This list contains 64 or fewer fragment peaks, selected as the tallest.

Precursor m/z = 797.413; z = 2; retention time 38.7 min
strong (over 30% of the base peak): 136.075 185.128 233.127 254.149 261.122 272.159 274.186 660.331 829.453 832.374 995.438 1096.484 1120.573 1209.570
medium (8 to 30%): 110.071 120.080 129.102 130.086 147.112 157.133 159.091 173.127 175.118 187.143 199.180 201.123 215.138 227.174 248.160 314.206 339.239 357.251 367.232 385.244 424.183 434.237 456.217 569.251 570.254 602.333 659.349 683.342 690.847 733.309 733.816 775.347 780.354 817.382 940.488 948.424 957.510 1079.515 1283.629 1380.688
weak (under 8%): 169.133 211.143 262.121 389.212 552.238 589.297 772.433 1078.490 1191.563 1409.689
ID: LASLLTYGDAAEDVR
Estimated probability: 0.99
Alternative assignments: none found
Molecular formula: C69H112N18O25
Share of listed intensity explained: 58%
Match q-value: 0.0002
Assigned peaks:
  175.12 y1
  274.19 y2
  389.21 y3
  589.30 y5
  660.33 y6
  775.35 y7
  832.37 y8
  995.44 y9
  1096.48 y10
  1209.57 y11
  1409.69 y13
  185.13 b2
  272.16 b3
  385.24 b4
  1191.56 y11-18
  254.15 b3-18
  367.23 b4-18
  157.13 a2
  357.25 a4
  173.13 internal-SL-28
  187.14 internal-LT-28
  199.18 internal-LL-28
  201.12 internal-SL
  215.14 internal-LT
  227.17 internal-LL
  314.21 internal-SLL
  136.08 immonium Y

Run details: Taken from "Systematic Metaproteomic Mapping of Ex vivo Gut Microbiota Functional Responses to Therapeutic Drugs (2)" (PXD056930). Sample details: organism: human gut metagenome; material: feces (ex vivo cultured gut microbiota). Cleavage enzyme: trypsin. Spectra were acquired by HCD fragmentation; the instrument was Orbitrap Exploris 480.